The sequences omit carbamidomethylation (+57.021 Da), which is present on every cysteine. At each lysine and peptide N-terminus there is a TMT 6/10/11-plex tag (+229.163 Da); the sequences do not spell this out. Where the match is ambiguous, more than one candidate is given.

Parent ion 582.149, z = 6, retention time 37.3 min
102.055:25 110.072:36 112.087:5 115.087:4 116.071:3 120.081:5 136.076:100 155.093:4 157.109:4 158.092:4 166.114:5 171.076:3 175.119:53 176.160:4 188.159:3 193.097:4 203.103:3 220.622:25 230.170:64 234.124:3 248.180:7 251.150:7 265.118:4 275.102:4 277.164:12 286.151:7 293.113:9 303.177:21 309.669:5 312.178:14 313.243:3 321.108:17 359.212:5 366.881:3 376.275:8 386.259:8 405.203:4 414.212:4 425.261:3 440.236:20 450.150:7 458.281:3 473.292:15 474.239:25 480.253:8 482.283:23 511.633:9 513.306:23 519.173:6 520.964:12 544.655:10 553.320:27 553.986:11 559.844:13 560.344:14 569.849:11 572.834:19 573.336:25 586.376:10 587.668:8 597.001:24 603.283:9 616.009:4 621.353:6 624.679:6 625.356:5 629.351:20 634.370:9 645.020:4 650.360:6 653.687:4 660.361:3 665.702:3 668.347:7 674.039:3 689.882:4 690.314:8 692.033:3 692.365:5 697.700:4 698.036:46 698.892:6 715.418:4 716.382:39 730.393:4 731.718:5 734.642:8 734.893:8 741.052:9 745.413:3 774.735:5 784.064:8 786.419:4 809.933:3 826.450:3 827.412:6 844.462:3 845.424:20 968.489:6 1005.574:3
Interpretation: EDESIRPFKVETSDEEIKDLHQR
Confidence in the match: 99%
Formula: C143[13C]12H250N37[15N]3O50 | Backbone bonds with an ion: 17 of 22 | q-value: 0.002 | Protein: Epoxide hydrolase 1 (Ephx1, Q9D379) | Location: 44-66 | Residues the ladder does not order: I5-R6, P7-K9, T12-D14
Peak identities: 175.119 -> y1; 303.177 -> y2; 440.236 -> y3; 220.622 -> y3^2; 553.320 -> y4; 277.164 -> y4^2; 668.347 -> y5; 513.306 -> y6^2; 569.849 -> y7^2; 634.370 -> y8^2; 698.892 -> y9^2; 359.212 -> b1; 474.239 -> b2; 603.283 -> b3; 690.314 -> b4; 480.253 -> b6^2; 520.964 -> b9^3; 553.986 -> b10^3; 597.001 -> b11^3; 698.036 -> b14^3; 741.052 -> b15^3; 784.064 -> b16^3; 157.109 -> y1-H2O; 158.092 -> y1-NH3; 286.151 -> y2-NH3; 689.882 -> y9-H2O^2; 586.376 -> int(KVE); 715.418 -> int(EIKD); 102.055 -> Imm-E; 110.072 -> Imm-H; 112.087 -> Imm-R-NH3; 120.081 -> Imm-F; 230.170 -> intact tag

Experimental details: Taxon: Mus musculus. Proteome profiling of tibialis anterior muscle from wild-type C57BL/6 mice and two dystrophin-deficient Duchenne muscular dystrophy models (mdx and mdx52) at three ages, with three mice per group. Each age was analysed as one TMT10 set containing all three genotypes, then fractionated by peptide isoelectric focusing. Experimental condition: strain: C57BL/6 background; material: tibialis anterior muscle; health: mixed: healthy and Duchenne muscular dystrophy models; multiplexed genotypes: wild type, mdx, mdx52 (3 mice each); fraction: IEF fraction 50. The digestion used trypsin. Spectra were acquired by HCD fragmentation; the instrument was Q Exactive.